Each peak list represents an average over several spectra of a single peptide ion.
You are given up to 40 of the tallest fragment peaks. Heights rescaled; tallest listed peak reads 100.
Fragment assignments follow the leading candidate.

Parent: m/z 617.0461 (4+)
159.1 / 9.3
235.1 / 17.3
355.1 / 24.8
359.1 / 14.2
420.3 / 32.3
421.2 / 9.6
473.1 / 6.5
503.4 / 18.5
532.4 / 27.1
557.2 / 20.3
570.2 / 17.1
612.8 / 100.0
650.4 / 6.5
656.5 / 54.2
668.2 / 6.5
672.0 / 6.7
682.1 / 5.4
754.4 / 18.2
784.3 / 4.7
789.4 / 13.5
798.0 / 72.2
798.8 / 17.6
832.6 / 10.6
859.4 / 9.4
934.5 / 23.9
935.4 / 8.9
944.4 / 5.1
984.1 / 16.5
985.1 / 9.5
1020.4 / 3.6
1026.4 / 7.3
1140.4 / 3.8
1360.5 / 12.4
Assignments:
420.3	y4
557.2	y5 +H
1140.4	y11
1360.5	y13 +GY
798.0	y15 2+ +PH
532.4	y15 3+
934.5	y17 2+ +C[Carbamidomethyl]L
984.1	y18 2+ +V
656.5	y18 3+
668.2	y6-H2O
672.0	y13-H2O 2+
650.4	y18-H2O 3+
570.2	y16 3+ or a6
612.8	precursor-H2O 4+
421.2	y4 isotope
Assignment: QTGLVVC[Carbamidomethyl]LPHGYDGQGPEHSSAR, probable
Elemental formula: C104H161N33O35S
Monoisotopic mass: 2464.1554 Da
Share of listed intensity explained: 67%
Backbone bonds with an ion: 7 of 22

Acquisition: The sample material stems from Zea mays. The data were collected using HCD fragmentation. MS2 resolution: low (0.5 m/z tolerance).